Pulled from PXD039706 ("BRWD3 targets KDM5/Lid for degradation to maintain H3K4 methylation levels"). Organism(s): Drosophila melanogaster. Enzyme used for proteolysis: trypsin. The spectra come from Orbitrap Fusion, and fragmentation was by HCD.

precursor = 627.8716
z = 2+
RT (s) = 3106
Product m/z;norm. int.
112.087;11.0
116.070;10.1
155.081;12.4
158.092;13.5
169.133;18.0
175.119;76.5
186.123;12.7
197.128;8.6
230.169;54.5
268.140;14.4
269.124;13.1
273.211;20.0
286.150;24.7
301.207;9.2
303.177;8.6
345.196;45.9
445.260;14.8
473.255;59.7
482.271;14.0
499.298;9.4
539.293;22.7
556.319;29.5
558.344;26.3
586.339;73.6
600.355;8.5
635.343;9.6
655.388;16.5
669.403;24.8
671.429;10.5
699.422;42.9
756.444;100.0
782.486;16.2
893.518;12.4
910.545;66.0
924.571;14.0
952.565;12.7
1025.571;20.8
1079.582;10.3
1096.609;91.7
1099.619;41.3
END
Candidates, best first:
* [TMT6plex]-DQLLGPVQR | 0.99
Elemental formula: C52[13C]4H96N15[15N]O16
Monoisotopic mass: 1253.7295 Da
Error: -0.7 ppm
Bonds covered: 7 of 8
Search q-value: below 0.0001
Source protein: CAP, isoform R (CAP, Q966V0)
Position in protein: 897-905
Taxon: Drosophila melanogaster
Assigned peaks: 175.119 (y1); 303.177 (y2); 499.298 (y4); 556.319 (y5); 669.403 (y6); 782.486 (y7); 910.545 (y8); 345.196 (b1); 473.255 (b2); 586.339 (b3); 699.422 (b4); 756.444 (b5); 952.565 (b7); 158.092 (y1-NH3); 286.150 (y2-NH3); 482.271 (y4-NH3); 539.293 (y5-NH3); 893.518 (y8-NH3); 445.260 (a2); 558.344 (a3); 671.429 (a4); 924.571 (a7); 155.081 (internal GP); 169.133 (internal PV-CO); 197.128 (internal PV); 112.087 (immonium R-NH3); 230.169 (cleaved tag)